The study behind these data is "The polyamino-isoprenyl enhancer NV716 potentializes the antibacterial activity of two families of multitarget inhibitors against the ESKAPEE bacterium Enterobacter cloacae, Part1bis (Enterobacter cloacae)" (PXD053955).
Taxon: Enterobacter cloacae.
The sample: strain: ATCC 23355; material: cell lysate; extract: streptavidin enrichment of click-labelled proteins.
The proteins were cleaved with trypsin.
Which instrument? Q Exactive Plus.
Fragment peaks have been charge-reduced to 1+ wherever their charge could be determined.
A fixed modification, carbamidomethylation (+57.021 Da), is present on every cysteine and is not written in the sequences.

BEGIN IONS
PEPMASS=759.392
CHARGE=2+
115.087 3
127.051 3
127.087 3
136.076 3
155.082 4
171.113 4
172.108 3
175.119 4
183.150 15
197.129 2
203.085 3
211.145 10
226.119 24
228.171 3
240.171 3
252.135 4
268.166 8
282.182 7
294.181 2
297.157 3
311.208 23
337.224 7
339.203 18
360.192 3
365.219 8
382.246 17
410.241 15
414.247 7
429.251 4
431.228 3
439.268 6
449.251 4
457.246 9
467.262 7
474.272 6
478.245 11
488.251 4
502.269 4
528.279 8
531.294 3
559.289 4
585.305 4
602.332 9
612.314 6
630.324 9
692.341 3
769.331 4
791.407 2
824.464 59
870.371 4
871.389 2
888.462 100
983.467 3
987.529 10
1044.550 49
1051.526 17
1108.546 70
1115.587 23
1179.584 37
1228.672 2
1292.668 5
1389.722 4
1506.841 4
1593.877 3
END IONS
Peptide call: AGPLAGYPVVDM(+15.99)GVR, secure, 99%
Elemental formula: C67H108N18O20S; Monoisotopic mass: 1516.7708 Da; Backbone bonds with an ion: 10 of 14; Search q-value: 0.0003; Order not shown by the fragments: A1-G2, V10-D11, M12-V14
Assignments:
| m/z | ion |
|---|---|
| 127.087 | GP-CO internal |
| 136.076 | imm Y |
| 155.082 | GP internal |
| 175.119 | y1 |
| 183.150 | PL-CO internal |
| 197.129 | PV internal |
| 211.145 | PL internal |
| 226.119 | b3 |
| 268.166 | GPL internal |
| 282.182 | PLA internal |
| 311.208 | a4 |
| 339.203 | b4 |
| 360.192 | YPV internal |
| 382.246 | a5 |
| 410.241 | b5 |
| 414.247 | y4-CH4SO |
| 439.268 | a6 |
| 449.251 | b6-H2O |
| 467.262 | b6 |
| 478.245 | y4 |
| 502.269 | PLAGY internal |
| 602.332 | a7 |
| 612.314 | b7-H2O |
| 630.324 | b7 |
| 692.341 | y6 |
| 791.407 | y7 |
| 824.464 | y8-CH4SO |
| 888.462 | y8 |
| 987.529 | y9-CH4SO |
| 1044.550 | y10-CH4SO |
| 1051.526 | y9 |
| 1108.546 | y10 |
| 1115.587 | y11-CH4SO |
| 1179.584 | y11 |
| 1228.672 | y12-CH4SO |
| 1292.668 | y12 |
| 1389.722 | y13 |